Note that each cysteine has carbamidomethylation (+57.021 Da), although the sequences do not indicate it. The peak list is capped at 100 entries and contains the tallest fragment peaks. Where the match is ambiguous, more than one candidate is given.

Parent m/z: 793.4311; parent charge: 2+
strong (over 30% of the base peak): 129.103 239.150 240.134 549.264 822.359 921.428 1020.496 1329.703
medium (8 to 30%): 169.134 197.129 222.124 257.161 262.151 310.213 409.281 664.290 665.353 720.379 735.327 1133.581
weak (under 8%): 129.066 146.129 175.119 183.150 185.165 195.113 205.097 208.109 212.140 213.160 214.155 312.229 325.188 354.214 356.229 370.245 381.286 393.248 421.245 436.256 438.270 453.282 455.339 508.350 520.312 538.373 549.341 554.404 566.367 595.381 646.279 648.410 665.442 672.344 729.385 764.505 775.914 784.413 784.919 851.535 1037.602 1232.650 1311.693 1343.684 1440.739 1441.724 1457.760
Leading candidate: KQPVIVVSAN[Deamidated]GTESR (very high)
PTMs: deamidation on N10 | Chemical formula: C67H116N20O24 | Calculated monoisotopic mass: 1584.8471 Da | Mass error: +0.3 ppm | Protein match: Rhodanese-like domain-containing protein (GPY51_07210, A0A6L9JII8) | Location: 95-109 | Taxon: Photorhabdus laumondii | Observed mass: 1584.848 Da | Order not fixed by the main ion series: G11-E13
Peak identities: 169.134 -> internal PV-CO | 175.119 -> y1 | 185.165 -> internal VI-CO | 197.129 -> internal PV | 213.160 -> internal VI | 239.150 -> b2-H2O | 240.134 -> b2-NH3 | 257.161 -> b2 | 262.151 -> y2 | 310.213 -> internal PVI | 312.229 -> internal VIV | 325.188 -> internal QPV | 354.214 -> b3 | 409.281 -> internal PVIV | 436.256 -> b4-NH3 | 438.270 -> internal QPVI | 453.282 -> b4 | 508.350 -> internal PVIVV | 538.373 -> a5 | 549.264 -> y5 | 549.341 -> b5-NH3 | 566.367 -> b5 | 595.381 -> internal PVIVVS | 646.279 -> y6-H2O | 648.410 -> b6-NH3 | 664.290 -> y6 | 665.353 -> y13++ | 665.442 -> b6 | 720.379 -> y14-H2O++ | 729.385 -> y14++ | 735.327 -> y7 | 764.505 -> b7 | 784.919 -> p-NH3++ | 822.359 -> y8 | 851.535 -> b8 | 921.428 -> y9 | 1020.496 -> y10 | 1037.602 -> b10 | 1133.581 -> y11 | 1232.650 -> y12 | 1311.693 -> y13-H2O | 1329.703 -> y13 | 1440.739 -> y14-NH3 | 1441.724 -> y14-NH3 isotope | 1457.760 -> y14

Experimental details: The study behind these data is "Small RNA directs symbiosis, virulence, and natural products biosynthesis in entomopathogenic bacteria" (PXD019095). The analysed material came from Photorhabdus laumondii. Digestion enzyme: trypsin. Acquisition was done on Q Exactive.